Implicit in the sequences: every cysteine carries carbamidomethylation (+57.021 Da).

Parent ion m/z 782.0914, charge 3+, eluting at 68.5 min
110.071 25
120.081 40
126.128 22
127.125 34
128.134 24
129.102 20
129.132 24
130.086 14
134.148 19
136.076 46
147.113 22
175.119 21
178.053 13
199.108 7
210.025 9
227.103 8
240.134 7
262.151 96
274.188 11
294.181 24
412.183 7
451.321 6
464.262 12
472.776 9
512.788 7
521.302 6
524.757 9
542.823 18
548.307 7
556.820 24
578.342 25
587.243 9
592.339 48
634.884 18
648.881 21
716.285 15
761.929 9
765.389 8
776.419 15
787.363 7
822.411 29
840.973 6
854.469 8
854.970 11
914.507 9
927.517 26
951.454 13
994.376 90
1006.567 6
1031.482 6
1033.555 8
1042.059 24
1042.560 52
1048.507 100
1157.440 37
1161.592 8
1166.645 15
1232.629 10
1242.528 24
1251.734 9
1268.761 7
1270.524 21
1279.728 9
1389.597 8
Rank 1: QRYRILNPAAIPEGQFIDSR, 99%
Monoisotopic mass: 2343.2448 Da
Neutral mass: 2343.252 Da
Marked peaks: 120.081 is immonium F, 136.076 is immonium Y, 175.119 is y1, 199.108 is int PE-CO, 227.103 is int PE, 240.134 is int PAA, 262.151 is y2, 412.183 is int PEGQ, 464.262 is b7-NH3^2, 472.776 is b7^2, 512.788 is b8-NH3^2, 521.302 is b8^2, 524.757 is y9^2, 548.307 is b9-NH3^2, 556.820 is b9^2, 592.339 is b10^2, 648.881 is b11^2, 761.929 is b13^2, 765.389 is y6, 776.419 is precursor-NH3^3, 822.411 is y7, 854.469 is b15^2, 854.970 is b15^2 13C, 927.517 is b7-NH3, 951.454 is y8, 1031.482 is y9-NH3, 1033.555 is b18-NH3^2, 1042.059 is b18^2, 1042.560 is b18^2 13C, 1048.507 is y9, 1161.592 is y10, 1166.645 is b10-NH3, 1232.629 is y11, 1279.728 is b11-NH3

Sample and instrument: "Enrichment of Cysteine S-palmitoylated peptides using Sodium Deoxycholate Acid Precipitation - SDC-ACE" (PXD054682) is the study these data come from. Organisms in this study: Acyrthosiphon pisum and Mus musculus. Carbonate membrane enrichment, NEM blocking of free cysteines, Lys-C/trypsin digestion, TMTpro labelling, SDC acid precipitation, DTT de-palmitoylation and iodoacetamide alkylation, high-pH RP fractionation into 20 fractions; nanoLC C18, Orbitrap Exploris 480, HCD. Experimental condition: material: tissue membrane protein fraction (pooled TMT mix of six tissues); tmt channels: kidney, heart, brain, liver, brown adipose tissue, white adipose tissue (2 replicates each), tissue mixture; extract: SDC-ACE enriched de-palmitoylated peptides; method: TMTpro labelling, high pH RP fractionation, Orbitrap Exploris 480, HCD; fraction: high pH fraction 03. Enzyme used for proteolysis: trypsin. How were the ions fragmented? By HCD.